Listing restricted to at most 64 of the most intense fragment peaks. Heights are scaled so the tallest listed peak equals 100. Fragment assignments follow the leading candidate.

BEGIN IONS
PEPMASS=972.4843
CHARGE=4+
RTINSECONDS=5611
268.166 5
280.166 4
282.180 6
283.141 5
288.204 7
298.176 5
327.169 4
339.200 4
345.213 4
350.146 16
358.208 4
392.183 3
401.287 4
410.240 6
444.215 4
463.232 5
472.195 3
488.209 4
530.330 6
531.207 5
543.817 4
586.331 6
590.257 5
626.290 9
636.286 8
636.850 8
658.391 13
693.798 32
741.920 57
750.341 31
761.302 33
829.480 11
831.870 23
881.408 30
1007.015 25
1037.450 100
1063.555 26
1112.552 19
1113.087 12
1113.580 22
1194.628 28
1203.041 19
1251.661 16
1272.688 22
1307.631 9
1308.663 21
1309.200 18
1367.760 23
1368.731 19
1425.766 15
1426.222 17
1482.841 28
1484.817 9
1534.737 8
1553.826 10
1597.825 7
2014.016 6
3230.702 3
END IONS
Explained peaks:
m/z 288.204: y2 +LR
m/z 401.287: y3 +L
m/z 530.330: y4 +E
m/z 829.480: y6 +WL
m/z 543.817: y8²⁺ +KE
m/z 1272.688: y10 +GE
m/z 636.850: y10²⁺
m/z 1482.841: y12 +PL
m/z 741.920: y12²⁺
m/z 1007.015: y17²⁺
m/z 1063.555: y18²⁺ +I
m/z 1113.087: y19²⁺ +V
m/z 1194.628: y20²⁺ +Y
m/z 1308.663: y22²⁺ +DI
m/z 488.209: b4
m/z 761.302: b7 +SAD
m/z 1037.450: b9 +YI
m/z 636.286: b11²⁺ +PH
m/z 693.798: b12²⁺ +D
m/z 750.341: b13²⁺ +I
m/z 831.870: b14²⁺ +Y
m/z 881.408: b15²⁺ +V
m/z 1203.041: b21²⁺
m/z 1367.760: y11-H2O
m/z 1368.731: y11-NH3
m/z 268.166: internal-PLG
m/z 350.146: internal-PHD
m/z 392.183: internal-DYI
m/z 463.232: internal-IPHD
m/z 626.290: internal-PHDIY
m/z 1113.580: y19²⁺ M+1
Candidate: TRDDSADYIPHDIYVIGTQEDPLGEKEWLELLR - 0.99
Modifications: none | Chemical formula: C173H264N44O58 | Calculated monoisotopic mass: 3885.9061 Da | Precursor mass error: +0.5 ppm | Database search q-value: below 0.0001 | Order not shown by the fragments: T1-D4, S5-D7, Y8-I9, P10-H11, G17-D21, P22-L23, G24-E25, K26-E27, W28-L29, L32-R33

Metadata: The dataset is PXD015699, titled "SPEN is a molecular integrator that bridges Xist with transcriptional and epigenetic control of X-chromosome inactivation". Sample: Mus musculus. Recorded for this sample: material: nuclear extract; extract: GFP-trap immunoprecipitate. Peptides were generated by digestion with trypsin. Mass spectrometer: Q Exactive HF-X. Fragmentation method: HCD.